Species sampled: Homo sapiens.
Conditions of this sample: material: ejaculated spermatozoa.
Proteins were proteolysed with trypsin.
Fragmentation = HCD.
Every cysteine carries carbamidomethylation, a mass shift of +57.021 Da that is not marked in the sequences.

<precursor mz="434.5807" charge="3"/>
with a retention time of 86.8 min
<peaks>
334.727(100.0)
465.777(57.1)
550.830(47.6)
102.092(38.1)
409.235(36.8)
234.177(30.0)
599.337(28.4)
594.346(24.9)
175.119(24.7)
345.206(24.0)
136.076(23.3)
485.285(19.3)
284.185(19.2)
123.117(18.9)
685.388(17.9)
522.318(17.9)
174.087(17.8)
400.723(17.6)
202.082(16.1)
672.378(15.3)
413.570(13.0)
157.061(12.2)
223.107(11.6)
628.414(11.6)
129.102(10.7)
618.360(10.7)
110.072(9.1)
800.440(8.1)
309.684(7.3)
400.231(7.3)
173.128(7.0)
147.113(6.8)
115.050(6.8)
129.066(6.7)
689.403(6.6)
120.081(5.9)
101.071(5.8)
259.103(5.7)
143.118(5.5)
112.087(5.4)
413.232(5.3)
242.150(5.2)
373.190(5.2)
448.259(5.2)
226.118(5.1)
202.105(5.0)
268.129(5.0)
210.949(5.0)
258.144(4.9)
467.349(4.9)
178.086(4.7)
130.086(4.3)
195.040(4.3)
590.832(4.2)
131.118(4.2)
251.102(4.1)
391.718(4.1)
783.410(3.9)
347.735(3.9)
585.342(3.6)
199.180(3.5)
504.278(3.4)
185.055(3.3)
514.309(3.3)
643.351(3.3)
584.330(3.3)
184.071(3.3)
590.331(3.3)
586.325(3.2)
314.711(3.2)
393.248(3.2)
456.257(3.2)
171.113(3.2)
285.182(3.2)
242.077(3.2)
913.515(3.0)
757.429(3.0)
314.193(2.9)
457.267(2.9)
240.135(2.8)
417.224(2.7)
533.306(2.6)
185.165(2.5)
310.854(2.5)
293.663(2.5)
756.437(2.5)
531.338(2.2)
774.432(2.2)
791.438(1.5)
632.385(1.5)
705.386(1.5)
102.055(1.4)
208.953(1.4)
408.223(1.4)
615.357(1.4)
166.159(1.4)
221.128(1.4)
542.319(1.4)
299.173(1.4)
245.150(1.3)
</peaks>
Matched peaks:
y8(2+) 465.777
y10(2+) 550.830
y7(2+) 409.235
y11(2+) 594.346
y1 175.119
y6(2+) 345.206
y9(2+) 522.318
a2 174.087
y7-NH3(2+) 400.723
b2 202.082
y6-NH3 672.378
y7-NH3 800.440
y7-H2O(2+) 400.231
y6 689.403
immonium Q 101.071
b3 259.103
immonium R-NH3 112.087
SGL internal 258.144
y11-H2O(2+) 585.342
b2-NH3 185.055
y4-NH3 514.309
b2-H2O 184.071
b3-NH3 242.077
y8-NH3 913.515
y2-NH3 314.193
y8-NH3(2+) 457.267
SGL-H2O internal 240.135
y4 531.338
y5 632.385
y5-NH3 615.357
y10-NH3(2+) 542.319
LQG internal 299.173
Hits:
* NSGLLQGTSIRR [99%]
Modified residues: none | Formula: C53H96N20O18 | Calculated monoisotopic mass: 1300.7211 Da | Bond coverage: 9 of 11 | Source protein: EF-hand domain-containing family member C2 (EFHC2, Q5JST6) | Position in protein: 122-133 | Species: Homo sapiens | Observed mass: 1300.720 Da